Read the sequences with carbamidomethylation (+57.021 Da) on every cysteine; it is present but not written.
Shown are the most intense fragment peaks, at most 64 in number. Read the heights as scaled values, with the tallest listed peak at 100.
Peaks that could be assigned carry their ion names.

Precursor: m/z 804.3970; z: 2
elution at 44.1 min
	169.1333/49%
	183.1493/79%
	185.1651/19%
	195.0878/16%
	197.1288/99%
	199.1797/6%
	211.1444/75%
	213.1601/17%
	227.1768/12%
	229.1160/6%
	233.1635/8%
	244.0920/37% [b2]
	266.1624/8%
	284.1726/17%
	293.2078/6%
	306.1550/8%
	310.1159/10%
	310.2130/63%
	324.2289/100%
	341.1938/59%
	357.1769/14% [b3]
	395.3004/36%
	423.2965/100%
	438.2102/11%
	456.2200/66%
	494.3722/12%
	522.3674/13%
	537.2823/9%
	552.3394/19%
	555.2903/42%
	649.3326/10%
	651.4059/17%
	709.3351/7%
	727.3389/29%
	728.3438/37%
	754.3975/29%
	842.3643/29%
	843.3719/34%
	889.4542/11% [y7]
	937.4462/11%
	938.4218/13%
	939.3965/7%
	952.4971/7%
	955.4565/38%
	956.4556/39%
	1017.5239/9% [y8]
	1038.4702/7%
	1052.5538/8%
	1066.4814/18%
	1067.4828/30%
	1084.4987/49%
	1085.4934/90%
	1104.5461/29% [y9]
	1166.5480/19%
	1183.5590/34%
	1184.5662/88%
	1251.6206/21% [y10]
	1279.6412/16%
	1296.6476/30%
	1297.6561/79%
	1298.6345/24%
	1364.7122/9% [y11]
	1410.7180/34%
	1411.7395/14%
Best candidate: DQLFSQSFVSFFR, probability 90%
Modifications: none
Chemical formula: C76H106N18O21
Matched intensity: 7%
Backbone bonds with an ion: 5 of 12
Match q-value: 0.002

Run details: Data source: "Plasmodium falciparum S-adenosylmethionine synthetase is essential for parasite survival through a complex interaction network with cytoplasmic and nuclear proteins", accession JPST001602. Peptides were generated by digestion with trypsin. MS/MS fragmentation: HCD.